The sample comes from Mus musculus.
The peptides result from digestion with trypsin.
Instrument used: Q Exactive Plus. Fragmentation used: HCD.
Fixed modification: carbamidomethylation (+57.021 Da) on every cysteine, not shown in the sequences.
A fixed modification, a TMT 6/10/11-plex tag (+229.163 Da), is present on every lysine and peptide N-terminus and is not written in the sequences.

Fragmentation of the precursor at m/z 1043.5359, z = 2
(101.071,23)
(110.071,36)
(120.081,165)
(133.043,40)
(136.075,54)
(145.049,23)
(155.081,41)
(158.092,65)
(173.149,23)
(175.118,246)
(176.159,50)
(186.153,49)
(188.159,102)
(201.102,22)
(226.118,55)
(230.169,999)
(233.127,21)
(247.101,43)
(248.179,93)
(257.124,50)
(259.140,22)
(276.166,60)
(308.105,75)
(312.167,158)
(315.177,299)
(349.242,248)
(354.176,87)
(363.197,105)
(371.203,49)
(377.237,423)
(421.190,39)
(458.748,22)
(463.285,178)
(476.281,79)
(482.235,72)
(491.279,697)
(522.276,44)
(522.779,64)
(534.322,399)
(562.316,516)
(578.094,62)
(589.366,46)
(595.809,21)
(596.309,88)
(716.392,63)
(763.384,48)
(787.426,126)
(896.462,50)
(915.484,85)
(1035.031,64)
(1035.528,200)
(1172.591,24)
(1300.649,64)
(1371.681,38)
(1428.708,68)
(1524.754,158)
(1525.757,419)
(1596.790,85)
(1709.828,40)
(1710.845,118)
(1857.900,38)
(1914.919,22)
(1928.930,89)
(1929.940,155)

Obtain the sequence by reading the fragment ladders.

From precursor m/z 1043.5359 and charge 2+, the neutral mass comes to 2085.057 Da.

The y ions, taken from the C-terminus, build up from water plus a proton (19.018):
y1 175.118: +156.100 = R
y2 276.166: +101.048 = T
y3 363.197: +87.031 = S
y4 476.281: +113.084 = L/I
y5 589.366: +113.085 = L/I
y7 896.462: +307.096 = a gap that may be C(+57.02) + F (this step gives no order)
y 1524.754: +628.292 = a gap (residues unknown)
y 1709.828: +185.074 = a gap that may be A + N, or G + Q (this step gives no order)
Delta (MH+ - last y): 376.24 = F with the terminal +229.16

b series, read from the N-terminus, starting from a proton (1.007):
b1 377.237: +376.230 = F with the terminal +229.16
b2 491.279: +114.042 = N
b3 562.316: +71.037 = A
b5 716.392: +154.076 = a gap that may be G + P (this step gives no order)
b6 787.426: +71.034 = A
b7 915.484: +128.058 = Q

Joining the ladders at b 915.484 and y 896.462: 275.13 = a gap that may be F + Q (this step gives no order)

Partial sequence: FNA[154.076 Da]AQ[275.13 Da][307.096 Da]LLSTR. L is written for L/I.

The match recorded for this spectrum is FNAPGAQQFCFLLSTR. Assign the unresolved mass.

154.076: PG, 154.074 by calculation
275.13: QF, 275.127 by calculation
307.096: C(+57.02)F, 307.099 by calculation
The peptide's calculated mass is 2085.067 Da.

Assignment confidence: 99%
Fragment matches: 101.071 -> imm(Q), 120.081 -> imm(F), 133.043 -> imm(C(cam)), 155.081 -> internal-PG, 158.092 -> y1-17, 175.118 -> y1, 226.118 -> internal-APG, 230.169 -> tag ion, 257.124 -> internal-QQ, 259.140 -> y2-17, 276.166 -> y2, 308.105 -> internal-FC, 349.242 -> a1, 354.176 -> internal-PGAQ, 363.197 -> y3, 377.237 -> b1, 421.190 -> internal-CFL, 463.285 -> a2, 476.281 -> y4, 482.235 -> internal-PGAQQ, 491.279 -> b2, 534.322 -> a3, 562.316 -> b3, 589.366 -> y5, 716.392 -> b5, 787.426 -> b6, 896.462 -> y7, 915.484 -> b7, 1035.031 -> precursor-17^2, 1172.591 -> b9-18, 1524.754 -> y13, 1709.828 -> y15